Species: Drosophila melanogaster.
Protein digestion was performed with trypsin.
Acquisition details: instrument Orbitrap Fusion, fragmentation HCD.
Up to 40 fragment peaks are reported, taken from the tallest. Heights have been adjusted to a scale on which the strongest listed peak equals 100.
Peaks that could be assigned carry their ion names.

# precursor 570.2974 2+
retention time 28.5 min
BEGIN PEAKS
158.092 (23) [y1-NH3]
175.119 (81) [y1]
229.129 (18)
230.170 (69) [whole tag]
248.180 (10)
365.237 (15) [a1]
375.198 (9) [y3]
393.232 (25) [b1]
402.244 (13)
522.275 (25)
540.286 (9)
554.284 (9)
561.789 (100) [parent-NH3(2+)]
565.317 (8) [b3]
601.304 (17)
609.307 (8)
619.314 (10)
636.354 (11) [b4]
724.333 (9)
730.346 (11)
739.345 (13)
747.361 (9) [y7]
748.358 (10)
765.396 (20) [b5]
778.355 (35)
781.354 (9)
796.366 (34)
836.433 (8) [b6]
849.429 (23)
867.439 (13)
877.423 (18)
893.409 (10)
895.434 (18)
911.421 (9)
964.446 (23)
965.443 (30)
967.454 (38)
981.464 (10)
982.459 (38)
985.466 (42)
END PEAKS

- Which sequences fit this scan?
  (+229.16)-YATAEAER
How sure: secure, 98%

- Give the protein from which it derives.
  LD13611p (anon-EST:Posey113, Q9W4R9), residues 300 to 307.

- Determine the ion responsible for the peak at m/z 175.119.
  The ion y1 accounts for m/z 175.119: the last residue (R), charge 1+.